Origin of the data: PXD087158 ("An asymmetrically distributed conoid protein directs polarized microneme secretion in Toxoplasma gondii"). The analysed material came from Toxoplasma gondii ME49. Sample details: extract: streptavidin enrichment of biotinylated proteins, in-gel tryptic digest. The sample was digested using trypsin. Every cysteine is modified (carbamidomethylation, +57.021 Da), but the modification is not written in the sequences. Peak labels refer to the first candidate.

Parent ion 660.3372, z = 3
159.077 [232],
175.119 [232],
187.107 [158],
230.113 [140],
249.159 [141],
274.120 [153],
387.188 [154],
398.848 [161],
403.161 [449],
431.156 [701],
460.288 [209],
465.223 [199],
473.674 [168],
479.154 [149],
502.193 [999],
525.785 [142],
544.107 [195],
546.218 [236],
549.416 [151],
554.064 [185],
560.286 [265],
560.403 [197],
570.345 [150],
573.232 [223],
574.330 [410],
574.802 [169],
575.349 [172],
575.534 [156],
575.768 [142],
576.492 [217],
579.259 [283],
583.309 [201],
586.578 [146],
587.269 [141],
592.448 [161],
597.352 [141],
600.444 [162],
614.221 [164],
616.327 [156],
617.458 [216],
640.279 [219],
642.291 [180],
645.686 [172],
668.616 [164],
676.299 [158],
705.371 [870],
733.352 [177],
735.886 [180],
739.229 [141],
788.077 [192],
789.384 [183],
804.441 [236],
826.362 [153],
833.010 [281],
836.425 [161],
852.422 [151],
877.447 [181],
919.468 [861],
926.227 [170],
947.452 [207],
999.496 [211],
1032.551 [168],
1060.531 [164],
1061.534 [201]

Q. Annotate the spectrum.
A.
175.119	y(1)
387.188	int(SAID)
460.288	y(4)
574.330	y(5)
676.299	b(6)
705.371	y(6)
789.384	b(7)
804.441	y(7)
919.468	y(8)
947.452	b(9)
1032.551	y(9)
1060.531	b(10)
1061.534	b(10) iso1

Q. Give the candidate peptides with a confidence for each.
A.
* EM[Oxidation]IQTGISAIDVMNSVVR - 0.99